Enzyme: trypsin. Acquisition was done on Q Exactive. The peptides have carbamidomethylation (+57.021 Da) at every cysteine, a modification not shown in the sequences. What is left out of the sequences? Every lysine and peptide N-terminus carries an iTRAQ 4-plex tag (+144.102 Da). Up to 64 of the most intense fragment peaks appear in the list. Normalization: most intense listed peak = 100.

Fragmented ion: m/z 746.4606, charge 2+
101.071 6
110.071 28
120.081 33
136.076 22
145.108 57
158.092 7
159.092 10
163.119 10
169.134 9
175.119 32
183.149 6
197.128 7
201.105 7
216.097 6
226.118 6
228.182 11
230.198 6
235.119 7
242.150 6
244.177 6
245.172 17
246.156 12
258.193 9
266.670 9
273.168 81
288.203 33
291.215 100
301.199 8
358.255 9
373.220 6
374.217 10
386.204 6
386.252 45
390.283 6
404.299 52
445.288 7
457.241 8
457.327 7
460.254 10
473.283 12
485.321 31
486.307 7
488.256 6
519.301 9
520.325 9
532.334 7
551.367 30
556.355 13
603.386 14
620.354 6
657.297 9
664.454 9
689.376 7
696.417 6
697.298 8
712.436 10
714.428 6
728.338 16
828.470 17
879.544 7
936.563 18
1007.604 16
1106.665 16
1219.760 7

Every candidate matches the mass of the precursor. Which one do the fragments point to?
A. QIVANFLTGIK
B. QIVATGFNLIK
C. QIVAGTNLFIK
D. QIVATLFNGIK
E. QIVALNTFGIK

C fits best. Tally of matched b and y ions: 10 for A, 11 for B, 15 for C, 10 for D and 10 for E.

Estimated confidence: 99%
Fragment annotation:
101.07,Q immonium
120.08,F immonium
145.11,cleaved tag
216.10,int. TN
245.17,a1
273.17,b1
291.22,y1
358.26,a2
386.20,int. GTNL
386.25,b2
404.30,y2
457.33,a3
485.32,b3
551.37,y3
556.36,b4
664.45,y4
696.42,b6-H2O
714.43,b6
828.47,b7
879.54,y6
936.56,y7
1007.60,y8
1106.67,y9
1219.76,y10